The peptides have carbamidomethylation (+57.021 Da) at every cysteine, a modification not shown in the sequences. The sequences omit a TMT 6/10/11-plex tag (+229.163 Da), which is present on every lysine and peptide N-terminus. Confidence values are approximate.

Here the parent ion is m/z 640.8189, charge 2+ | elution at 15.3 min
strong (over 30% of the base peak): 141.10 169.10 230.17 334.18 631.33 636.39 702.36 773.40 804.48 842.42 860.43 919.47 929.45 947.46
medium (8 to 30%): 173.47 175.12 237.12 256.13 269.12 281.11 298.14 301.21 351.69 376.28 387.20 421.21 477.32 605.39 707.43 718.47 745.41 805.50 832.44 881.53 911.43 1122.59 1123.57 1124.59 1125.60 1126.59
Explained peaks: y2 +AF (237.12), y3 +P (334.18), y4 +S (421.21), b1 +A (301.21), b5 (631.33), b6 +A (702.36), b7 +A (773.40), b8 +S (860.43), b9 +S (947.46), b8-H2O (842.42), b9-H2O (929.45), a7 (745.41), a8 (832.44), a9 (919.47), int(PA-CO) (141.10), int(PA) (169.10), int(SPA) (256.13), whole tag (230.17)
Ranking: {"AAGSDAASSPAF": 0.99}
Mods: only the fixed ones
Formula: C52[13C]4H86N13[15N]O20
Monoisotopic mass: 1279.6247 Da
Intensity explained: 70%
Protein's organism: Chlamydomonas reinhardtii
Observed mass: 1279.623 Da
Stretches of unproven order: A2-D5, A11-F12

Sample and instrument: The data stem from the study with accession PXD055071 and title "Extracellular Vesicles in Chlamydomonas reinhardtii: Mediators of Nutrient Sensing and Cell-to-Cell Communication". Biological source: Chlamydomonas reinhardtii. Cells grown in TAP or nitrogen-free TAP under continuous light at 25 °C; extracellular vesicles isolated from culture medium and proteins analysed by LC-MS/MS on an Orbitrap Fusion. Conditions of this sample: material: extracellular vesicles from culture medium. The peptides come from proteins digested with trypsin. The spectra come from Orbitrap Fusion, and fragmentation was by HCD.